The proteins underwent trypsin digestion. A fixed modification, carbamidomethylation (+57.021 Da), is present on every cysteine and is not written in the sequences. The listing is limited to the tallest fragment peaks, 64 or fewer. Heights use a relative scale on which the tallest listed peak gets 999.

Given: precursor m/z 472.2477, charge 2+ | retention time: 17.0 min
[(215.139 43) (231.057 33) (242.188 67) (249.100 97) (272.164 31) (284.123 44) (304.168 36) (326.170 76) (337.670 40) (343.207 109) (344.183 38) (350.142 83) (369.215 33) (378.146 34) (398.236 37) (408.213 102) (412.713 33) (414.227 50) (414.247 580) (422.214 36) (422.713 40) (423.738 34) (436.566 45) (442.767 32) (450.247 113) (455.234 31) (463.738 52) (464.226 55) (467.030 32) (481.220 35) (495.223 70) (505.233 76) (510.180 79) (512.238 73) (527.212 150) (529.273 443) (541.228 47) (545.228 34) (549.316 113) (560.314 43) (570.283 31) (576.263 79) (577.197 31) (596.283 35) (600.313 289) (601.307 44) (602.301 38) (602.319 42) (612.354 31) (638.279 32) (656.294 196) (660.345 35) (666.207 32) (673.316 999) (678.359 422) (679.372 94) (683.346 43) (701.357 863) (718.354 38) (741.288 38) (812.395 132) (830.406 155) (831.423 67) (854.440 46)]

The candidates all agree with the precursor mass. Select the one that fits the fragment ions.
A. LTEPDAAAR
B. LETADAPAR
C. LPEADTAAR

Option B, LETADAPAR. The number of matched b and y ions is 4 for A, 7 for B and 1 for C.

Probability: 99%
Ions assigned:
215.139 → a2
284.123 → internal-DAP
326.170 → b3-H2O
343.207 → y3
344.183 → b3
414.247 → y4
463.738 → p-NH3 2+
512.238 → b5-H2O
529.273 → y5
600.313 → y6
683.346 → y7-H2O
701.357 → y7
812.395 → y8-H2O
830.406 → y8
Likely co-fragmented peptide: EHEVFQR/2 at m/z 472.73, with y3 450.247, b4 495.223, y4 549.316, y5 678.359